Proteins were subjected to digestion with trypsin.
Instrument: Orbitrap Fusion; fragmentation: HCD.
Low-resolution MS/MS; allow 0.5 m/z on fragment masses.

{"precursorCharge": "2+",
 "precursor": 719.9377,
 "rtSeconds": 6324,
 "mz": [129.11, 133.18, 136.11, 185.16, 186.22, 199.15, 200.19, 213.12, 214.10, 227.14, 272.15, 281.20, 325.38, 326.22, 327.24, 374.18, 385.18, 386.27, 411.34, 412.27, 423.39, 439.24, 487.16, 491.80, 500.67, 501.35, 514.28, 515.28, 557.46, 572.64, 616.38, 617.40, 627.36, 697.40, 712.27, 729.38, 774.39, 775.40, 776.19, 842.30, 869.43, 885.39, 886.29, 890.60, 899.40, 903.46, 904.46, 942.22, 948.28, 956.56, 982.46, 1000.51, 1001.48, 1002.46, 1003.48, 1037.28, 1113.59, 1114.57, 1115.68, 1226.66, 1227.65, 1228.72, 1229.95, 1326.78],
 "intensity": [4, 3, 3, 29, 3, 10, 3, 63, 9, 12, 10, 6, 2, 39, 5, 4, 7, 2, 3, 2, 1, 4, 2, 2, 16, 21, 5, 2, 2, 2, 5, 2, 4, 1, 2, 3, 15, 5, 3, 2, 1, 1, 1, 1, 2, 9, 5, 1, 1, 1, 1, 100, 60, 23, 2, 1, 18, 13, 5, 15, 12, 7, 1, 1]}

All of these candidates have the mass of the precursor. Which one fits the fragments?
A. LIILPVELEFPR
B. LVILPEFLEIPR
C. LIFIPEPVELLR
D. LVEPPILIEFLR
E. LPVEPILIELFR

(B)
The counts of b and y ions that match are 2 for A, 14 for B, 3 for C, 6 for D and 5 for E.

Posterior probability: 0.99
Annotated peaks: y8 at 1000.51; b2 at 213.12; y8 iso1 at 1001.48; b3 at 326.22; a2 at 185.16; y9 at 1113.59; y8^2+ at 500.67; y6 at 774.39; y10 at 1226.66; y9 iso1 at 1114.57; y10 iso1 at 1227.65; y2 at 272.15; y7 at 903.46; y3 at 385.18; y6 iso1 at 775.40; y4 at 514.28; y7 iso1 at 904.46; b4 at 439.24; y5 at 627.36; a4 at 411.34; y9^2+ at 557.46; y3 iso1 at 386.27; y4 iso1 at 515.28; y8-18 at 982.46